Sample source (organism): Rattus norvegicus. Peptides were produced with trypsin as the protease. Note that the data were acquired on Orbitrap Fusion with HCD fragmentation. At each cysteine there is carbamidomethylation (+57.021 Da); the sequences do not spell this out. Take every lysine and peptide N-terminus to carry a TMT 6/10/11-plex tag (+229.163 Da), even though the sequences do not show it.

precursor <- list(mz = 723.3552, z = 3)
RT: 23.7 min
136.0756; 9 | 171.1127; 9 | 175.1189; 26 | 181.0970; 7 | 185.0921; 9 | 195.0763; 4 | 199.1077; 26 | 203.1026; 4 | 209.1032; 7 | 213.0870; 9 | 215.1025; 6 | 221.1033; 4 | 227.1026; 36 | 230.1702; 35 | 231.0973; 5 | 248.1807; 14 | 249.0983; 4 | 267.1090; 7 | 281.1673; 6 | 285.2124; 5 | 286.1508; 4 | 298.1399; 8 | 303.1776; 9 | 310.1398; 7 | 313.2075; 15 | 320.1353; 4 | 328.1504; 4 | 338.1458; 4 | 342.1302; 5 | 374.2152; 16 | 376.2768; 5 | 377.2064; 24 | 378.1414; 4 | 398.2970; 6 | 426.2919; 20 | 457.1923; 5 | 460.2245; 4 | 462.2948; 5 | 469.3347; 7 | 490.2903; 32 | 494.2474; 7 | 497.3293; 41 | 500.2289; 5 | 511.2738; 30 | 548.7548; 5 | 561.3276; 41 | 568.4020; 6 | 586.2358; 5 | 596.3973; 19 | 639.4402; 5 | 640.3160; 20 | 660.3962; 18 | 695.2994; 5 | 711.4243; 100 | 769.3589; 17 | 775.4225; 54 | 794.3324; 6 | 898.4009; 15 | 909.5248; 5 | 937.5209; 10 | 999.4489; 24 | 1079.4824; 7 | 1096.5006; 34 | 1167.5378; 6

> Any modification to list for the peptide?
Yes, modified as follows: oxidation on M1.

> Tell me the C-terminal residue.
Arginine, symbol R.

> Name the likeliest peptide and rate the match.
1. M[+15.9949]LAVDPEAPTEEEHAQR	0.99

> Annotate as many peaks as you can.
b5-CH4SO = 711.42 | b5 = 775.42 | b3 = 561.33 | b3-CH4SO = 497.33 | int. PE = 227.10 | tag ion = 230.17 | y9 = 1096.50 | b2 = 490.29 | y4 = 511.27 | y1 = 175.12 | int. PT = 199.11 | b1 = 377.21 | y8 = 999.45 | y5 = 640.32 | b2-CH4SO = 426.29 | b4-CH4SO = 596.40 | b4 = 660.40 | y6 = 769.36 | y3 = 374.22 | y7 = 898.40 | b7-CH4SO = 937.52 | int. DP-CO = 185.09 | int. DP = 213.09 | y2 = 303.18 | int. AV = 171.11 | int. PEA = 298.14 | int. HA = 209.10 | y4-NH3 = 494.25 | y9-NH3 = 1079.48 | int. PT-H2O = 181.10 | int. EH = 267.11 | int. PTE-H2O = 310.14 | int. VD = 215.10 | y10 = 1167.54 | int. PTEE = 457.19 | int. TE = 231.10 | int. PTEEE = 586.24 | int. DPE = 342.13 | a2 = 462.29 | y9²⁺ = 548.75 | y8²⁺ = 500.23 | int. EH-H2O = 249.10 | y2-NH3 = 286.15 | int. TE-CO = 203.10 | int. EHA-H2O = 320.14 | int. PTE = 328.15 | int. EHA = 338.15

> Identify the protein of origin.
Inositol-trisphosphate 3-kinase A (Itpka, P17105), residues 290 to 306.